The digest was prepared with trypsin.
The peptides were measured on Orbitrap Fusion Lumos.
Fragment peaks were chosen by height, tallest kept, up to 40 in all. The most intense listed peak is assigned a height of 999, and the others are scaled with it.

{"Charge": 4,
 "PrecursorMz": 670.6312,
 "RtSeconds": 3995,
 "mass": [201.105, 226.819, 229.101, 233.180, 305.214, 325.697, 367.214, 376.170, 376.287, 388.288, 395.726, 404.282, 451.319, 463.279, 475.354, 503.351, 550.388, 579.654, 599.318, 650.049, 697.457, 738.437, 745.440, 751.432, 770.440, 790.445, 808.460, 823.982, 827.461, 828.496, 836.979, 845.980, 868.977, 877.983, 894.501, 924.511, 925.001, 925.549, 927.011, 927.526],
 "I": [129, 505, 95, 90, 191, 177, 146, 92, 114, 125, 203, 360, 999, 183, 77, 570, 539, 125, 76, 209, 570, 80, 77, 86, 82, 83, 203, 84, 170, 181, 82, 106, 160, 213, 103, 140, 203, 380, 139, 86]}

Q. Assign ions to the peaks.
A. y1 = 451.319, y2 = 550.388, y3 = 697.457, y4 = 828.496, y5 = 925.549, y5²⁺ = 463.279, b1 = 404.282, b2 = 503.351, b4 = 751.432, b5 = 808.460, b9²⁺ = 770.440, b10²⁺ = 827.461, b11²⁺ = 877.983, y11-H2O²⁺ = 927.526, b5-H2O = 790.445, b11-H2O²⁺ = 868.977, a1 = 376.287, a2 = 475.354, int PM-CO = 201.105, int PM = 229.101, int PMF = 376.170, cleaved tag = 305.214

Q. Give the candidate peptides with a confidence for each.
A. [+304.2071]-VVM[+15.9949]TGPSK[+304.2071]DNTPMFVK[+304.2071]
Certainty: confident

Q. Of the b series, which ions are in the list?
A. b1, b2, b4, b5, b9, b10 and b11.

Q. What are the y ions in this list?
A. y1, y2, y3, y4 and y5.